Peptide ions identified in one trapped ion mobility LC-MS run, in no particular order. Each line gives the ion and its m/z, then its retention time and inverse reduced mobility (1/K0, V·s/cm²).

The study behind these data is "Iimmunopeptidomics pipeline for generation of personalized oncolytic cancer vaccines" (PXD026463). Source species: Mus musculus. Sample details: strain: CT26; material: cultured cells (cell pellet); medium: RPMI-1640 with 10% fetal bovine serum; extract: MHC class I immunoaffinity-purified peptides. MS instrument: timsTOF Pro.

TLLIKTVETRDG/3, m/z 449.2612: 14.8 min, 1/K0 0.801
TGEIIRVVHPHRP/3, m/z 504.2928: 11.1 min, 1/K0 0.831
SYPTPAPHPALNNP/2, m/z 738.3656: 15.5 min, 1/K0 1.043
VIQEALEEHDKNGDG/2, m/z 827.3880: 12.0 min, 1/K0 1.142
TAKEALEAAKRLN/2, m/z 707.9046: 11.1 min, 1/K0 1.078
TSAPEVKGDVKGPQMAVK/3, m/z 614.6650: 12.4 min, 1/K0 0.946
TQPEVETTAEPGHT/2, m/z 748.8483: 12.0 min, 1/K0 1.040
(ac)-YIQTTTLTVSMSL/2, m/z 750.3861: 17.1 min, 1/K0 1.038
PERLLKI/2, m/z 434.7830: 14.9 min, 1/K0 0.820
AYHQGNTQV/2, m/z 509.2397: 0.7 min, 1/K0 0.847
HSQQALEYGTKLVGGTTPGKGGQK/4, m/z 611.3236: 13.1 min, 1/K0 0.936
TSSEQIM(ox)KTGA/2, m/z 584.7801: 8.5 min, 1/K0 0.885
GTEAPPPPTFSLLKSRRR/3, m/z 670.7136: 14.6 min, 1/K0 0.906
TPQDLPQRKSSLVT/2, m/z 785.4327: 12.3 min, 1/K0 1.077
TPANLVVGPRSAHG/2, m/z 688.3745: 12.3 min, 1/K0 1.012
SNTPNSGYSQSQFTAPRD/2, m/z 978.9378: 14.2 min, 1/K0 1.149
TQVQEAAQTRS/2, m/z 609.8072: 8.7 min, 1/K0 0.920